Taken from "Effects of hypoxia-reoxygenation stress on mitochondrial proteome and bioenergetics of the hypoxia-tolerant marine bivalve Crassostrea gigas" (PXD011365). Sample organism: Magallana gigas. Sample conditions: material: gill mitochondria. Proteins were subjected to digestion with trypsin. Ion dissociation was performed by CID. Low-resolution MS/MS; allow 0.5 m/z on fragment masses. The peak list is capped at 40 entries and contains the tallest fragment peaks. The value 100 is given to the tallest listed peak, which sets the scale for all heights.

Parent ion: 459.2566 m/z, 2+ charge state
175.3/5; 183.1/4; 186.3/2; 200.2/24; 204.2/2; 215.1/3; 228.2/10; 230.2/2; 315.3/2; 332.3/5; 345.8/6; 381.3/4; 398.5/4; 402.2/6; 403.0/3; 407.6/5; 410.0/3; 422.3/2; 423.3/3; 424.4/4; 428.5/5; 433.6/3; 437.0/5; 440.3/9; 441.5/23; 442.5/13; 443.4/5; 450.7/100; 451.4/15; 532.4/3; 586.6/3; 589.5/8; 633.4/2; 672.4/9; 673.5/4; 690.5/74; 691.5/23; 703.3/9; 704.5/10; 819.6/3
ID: NITKEQGK
Confidence: confident
Chemical formula: C38H68N12O14 | Theoretical neutral mass: 916.4978 Da | Error: +0.9 ppm | Explained intensity: 65% | Bonds covered: 4 of 7 | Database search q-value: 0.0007 | Measured neutral mass: 916.499 Da
Annotated peaks:
  186.3 y2-18
  200.2 a2
  204.2 y2
  228.2 b2
  315.3 y3-17
  332.3 y3
  345.8 y6^2
  440.3 b4-17
  450.7 parent-18^2
  589.5 y5
  672.4 y6-18
  690.5 y6
  691.5 y6 isotope